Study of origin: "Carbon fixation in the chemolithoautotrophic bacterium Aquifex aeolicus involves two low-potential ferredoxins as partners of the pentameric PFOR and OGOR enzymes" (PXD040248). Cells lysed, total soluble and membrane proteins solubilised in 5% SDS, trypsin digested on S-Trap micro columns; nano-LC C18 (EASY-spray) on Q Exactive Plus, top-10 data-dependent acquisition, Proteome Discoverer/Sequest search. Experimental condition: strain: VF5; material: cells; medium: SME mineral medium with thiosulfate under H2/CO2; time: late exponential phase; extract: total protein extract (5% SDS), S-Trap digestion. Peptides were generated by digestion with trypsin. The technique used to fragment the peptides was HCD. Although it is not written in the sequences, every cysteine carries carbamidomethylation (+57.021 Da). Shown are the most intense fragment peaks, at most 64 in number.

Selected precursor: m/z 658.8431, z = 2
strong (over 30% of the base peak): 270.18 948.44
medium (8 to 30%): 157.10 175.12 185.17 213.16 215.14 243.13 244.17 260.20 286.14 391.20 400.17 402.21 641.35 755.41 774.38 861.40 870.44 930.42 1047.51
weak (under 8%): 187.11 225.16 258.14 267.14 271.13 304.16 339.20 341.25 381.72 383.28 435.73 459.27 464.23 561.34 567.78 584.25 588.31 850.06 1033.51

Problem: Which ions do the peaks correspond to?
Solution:
- 157.10: b2
- 175.12: y1
- 185.17: internal VL-CO
- 187.11: internal VS
- 213.16: internal VL
- 270.18: b3
- 459.27: y4
- 588.31: y5
- 641.35: y6-H2O
- 774.38: y7
- 861.40: y8
- 930.42: y9-H2O
- 948.44: y9
- 1047.51: y10

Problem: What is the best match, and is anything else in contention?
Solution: GVLVSSN(deam)AENVAR
Conf.: very likely, 95%

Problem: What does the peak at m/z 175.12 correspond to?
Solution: At m/z 175.12 the ion is y1, which denotes the last residue (R), charge 1+.

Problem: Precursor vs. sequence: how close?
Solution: From the calculated m/z, 658.8439, an error of -1.2 ppm follows.

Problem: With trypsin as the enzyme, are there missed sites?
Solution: The peptide contains none.

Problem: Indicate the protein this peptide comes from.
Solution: UspA domain-containing protein (aq_1024, O67136), residues 130 to 142.